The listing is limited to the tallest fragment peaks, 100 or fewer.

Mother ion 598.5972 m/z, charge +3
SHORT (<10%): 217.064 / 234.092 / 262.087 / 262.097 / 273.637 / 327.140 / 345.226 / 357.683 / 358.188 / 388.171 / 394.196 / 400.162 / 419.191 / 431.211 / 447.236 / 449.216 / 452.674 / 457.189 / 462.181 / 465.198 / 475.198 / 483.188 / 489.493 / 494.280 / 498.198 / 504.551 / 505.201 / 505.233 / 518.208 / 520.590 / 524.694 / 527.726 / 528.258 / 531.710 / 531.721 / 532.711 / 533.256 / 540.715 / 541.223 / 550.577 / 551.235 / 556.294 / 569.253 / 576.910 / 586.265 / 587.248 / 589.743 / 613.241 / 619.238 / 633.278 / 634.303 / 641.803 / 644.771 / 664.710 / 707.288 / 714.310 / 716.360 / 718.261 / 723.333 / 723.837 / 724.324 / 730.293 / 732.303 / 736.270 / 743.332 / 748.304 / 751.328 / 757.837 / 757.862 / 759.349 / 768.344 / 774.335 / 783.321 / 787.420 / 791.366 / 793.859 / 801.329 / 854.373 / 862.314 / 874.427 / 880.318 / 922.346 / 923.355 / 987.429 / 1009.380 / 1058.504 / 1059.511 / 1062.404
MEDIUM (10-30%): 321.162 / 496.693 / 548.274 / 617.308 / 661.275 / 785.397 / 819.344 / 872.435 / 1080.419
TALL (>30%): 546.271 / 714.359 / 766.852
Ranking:
* SC(pam)SYSHWSAPAPQC(pam)K	99%
Molecular formula: C77H112N22O24S2; Theoretical neutral mass: 1792.7661 Da; Mass error: +2.0 ppm; Cleavages seen: 11 of 14; Taxon: Homo sapiens; Stretches of unproven order: S1-C2, S5-H6, C14-K15
Annotated peaks: 321.162 is y2; 449.216 is y3; 546.271 is y4; 273.637 is y4^2; 617.308 is y5; 714.359 is y6; 357.683 is y6^2; 785.397 is y7; 872.435 is y8; 1058.504 is y9; 641.803 is y11^2; 723.333 is y12^2; 766.852 is y13^2; 262.087 is b2; 736.270 is b6; 922.346 is b7; 1009.380 is b8; 505.201 is b8^2; 1080.419 is b9; 540.715 is b9^2; 528.258 is y4-18; 757.837 is y13-18^2; 718.261 is b6-18; 452.674 is b7-18^2; 1062.404 is b9-18; 531.710 is b9-18^2; 234.092 is a2; 400.162 is PQC(pam) internal; 1059.511 is y9+i

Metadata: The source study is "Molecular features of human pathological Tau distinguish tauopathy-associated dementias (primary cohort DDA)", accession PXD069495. This sample is of Homo sapiens origin. Experimental condition: material: cerebral cortex; clinical group: Alzheimer disease; extract: sarkosyl-insoluble fraction. Proteins were subjected to digestion with trypsin. Measured on timsTOF Pro.